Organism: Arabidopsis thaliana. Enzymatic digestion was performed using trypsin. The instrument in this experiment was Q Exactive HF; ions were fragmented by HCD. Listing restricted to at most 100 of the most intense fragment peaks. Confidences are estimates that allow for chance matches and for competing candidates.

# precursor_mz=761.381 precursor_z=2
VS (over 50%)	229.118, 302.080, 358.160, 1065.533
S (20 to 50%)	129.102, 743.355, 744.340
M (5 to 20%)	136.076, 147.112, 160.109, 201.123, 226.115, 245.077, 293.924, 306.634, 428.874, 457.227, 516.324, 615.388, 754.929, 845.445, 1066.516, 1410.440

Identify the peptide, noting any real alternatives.
- LDEVGYDDVGGVRK (prob. 99%)

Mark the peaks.
1065.533: y(10) | 358.160: b(3) | 229.118: b(2) | 129.102: y(1)-H2O | 845.445: y(8) | 201.123: a(2) | 245.077: internal DE | 147.112: y(1) | 136.076: immonium Y | 516.324: y(5) | 457.227: b(4) | 615.388: y(6)

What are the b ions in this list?
b2, b3 and b4.

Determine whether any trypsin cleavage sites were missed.
1 skipped, after R13.

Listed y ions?
y1, y5, y6, y8 and y10.